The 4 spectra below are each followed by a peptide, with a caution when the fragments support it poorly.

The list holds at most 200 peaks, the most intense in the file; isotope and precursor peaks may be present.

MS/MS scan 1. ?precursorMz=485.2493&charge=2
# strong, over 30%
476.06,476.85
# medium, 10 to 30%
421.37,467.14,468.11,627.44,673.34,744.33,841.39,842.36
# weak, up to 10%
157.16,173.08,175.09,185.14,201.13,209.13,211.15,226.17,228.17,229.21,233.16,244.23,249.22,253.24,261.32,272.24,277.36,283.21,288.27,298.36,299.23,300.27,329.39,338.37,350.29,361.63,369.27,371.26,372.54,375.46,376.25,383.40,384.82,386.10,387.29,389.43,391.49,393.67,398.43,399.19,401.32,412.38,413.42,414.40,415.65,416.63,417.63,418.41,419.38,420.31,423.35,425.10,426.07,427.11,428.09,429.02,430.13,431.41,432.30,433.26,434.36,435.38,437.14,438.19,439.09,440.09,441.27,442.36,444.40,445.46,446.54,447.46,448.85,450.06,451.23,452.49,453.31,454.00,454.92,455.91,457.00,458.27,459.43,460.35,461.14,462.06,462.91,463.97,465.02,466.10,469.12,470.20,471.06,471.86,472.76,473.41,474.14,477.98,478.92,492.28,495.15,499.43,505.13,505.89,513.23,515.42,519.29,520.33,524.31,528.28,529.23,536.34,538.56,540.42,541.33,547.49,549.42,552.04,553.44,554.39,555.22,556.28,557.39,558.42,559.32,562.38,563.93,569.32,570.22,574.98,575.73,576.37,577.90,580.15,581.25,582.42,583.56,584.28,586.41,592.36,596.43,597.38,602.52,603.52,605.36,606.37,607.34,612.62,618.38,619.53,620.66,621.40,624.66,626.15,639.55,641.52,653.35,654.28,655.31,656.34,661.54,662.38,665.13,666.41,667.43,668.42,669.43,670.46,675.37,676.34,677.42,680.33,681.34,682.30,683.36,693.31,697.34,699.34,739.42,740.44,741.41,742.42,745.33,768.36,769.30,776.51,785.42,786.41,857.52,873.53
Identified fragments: no ion series assigned
Top candidate: unassigned

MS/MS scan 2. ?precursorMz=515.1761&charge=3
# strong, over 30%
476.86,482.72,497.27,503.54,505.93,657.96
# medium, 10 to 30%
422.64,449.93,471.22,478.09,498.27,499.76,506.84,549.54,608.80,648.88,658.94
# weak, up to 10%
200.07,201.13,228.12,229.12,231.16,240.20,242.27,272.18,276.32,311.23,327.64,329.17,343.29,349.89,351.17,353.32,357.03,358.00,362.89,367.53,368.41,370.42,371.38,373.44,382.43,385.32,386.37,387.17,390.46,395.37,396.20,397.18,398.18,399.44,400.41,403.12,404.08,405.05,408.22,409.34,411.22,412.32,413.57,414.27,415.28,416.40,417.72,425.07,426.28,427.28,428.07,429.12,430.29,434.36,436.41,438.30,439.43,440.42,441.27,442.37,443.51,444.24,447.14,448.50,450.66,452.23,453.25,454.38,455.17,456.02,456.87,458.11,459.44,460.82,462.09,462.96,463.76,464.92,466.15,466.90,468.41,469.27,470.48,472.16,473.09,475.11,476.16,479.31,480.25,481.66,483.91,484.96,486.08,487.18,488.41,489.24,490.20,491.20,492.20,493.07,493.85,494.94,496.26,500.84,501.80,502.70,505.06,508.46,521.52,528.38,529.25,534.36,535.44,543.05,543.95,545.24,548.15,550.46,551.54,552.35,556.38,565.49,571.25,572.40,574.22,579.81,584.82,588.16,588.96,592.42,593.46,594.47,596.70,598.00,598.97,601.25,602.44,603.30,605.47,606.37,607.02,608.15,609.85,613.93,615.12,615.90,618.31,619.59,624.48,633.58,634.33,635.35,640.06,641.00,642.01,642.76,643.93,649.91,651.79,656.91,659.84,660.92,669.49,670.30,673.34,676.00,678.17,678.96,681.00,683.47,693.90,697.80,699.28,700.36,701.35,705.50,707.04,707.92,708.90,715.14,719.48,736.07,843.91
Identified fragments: no ion series assigned
Top candidate: none found

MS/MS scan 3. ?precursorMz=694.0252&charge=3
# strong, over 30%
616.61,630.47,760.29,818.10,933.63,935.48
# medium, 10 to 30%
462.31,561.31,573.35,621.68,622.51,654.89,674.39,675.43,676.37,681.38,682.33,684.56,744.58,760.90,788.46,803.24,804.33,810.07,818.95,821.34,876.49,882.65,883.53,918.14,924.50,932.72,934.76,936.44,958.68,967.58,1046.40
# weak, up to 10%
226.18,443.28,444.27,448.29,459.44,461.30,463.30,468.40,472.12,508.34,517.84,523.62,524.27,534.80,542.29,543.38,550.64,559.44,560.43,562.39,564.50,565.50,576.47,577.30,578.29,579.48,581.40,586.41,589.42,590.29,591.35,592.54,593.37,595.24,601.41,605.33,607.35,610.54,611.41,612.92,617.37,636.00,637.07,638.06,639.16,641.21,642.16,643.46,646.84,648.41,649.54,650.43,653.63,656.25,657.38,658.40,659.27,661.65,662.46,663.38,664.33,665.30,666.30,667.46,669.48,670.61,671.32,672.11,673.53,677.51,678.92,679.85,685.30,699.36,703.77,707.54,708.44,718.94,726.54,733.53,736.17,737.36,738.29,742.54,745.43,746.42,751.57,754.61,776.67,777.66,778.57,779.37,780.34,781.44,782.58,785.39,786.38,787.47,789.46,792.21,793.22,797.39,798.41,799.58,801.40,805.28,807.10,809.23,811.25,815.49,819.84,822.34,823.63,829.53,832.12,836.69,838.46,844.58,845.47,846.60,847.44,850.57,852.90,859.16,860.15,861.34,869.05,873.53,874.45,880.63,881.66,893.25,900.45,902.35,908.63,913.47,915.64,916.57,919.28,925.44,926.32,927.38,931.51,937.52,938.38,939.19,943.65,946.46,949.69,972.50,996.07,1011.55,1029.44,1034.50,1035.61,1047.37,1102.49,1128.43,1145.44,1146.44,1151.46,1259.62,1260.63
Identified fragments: no ion series assigned
Top candidate: not identified

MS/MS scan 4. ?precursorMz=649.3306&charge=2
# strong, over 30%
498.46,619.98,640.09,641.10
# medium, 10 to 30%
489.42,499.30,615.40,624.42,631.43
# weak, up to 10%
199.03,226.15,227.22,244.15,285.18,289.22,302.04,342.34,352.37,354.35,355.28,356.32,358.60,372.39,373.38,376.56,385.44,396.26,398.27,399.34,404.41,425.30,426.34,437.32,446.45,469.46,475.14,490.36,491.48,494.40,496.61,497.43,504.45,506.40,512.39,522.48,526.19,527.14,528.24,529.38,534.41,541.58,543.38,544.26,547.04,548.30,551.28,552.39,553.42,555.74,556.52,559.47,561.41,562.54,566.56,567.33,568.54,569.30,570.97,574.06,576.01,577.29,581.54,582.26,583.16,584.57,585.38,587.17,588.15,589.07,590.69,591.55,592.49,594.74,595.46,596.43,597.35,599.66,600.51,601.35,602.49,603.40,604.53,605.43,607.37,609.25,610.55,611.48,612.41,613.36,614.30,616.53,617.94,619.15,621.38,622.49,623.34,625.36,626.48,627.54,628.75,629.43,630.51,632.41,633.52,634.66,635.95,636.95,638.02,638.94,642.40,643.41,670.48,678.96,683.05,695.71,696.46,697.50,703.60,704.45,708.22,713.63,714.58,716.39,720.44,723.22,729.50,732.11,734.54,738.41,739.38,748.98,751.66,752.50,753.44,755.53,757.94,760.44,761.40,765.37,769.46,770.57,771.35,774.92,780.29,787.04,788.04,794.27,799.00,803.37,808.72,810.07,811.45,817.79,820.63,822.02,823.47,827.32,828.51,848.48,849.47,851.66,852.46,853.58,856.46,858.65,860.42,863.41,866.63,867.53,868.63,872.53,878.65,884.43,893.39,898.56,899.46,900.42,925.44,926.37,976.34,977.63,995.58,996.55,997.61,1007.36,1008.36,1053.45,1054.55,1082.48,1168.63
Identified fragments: no ion series assigned
Top candidate: no peptide assigned

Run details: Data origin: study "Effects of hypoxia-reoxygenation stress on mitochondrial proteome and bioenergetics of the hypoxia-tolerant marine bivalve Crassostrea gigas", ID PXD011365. Species of origin: Magallana gigas. Protease used: trypsin. Fragment tolerance: 0.5 m/z.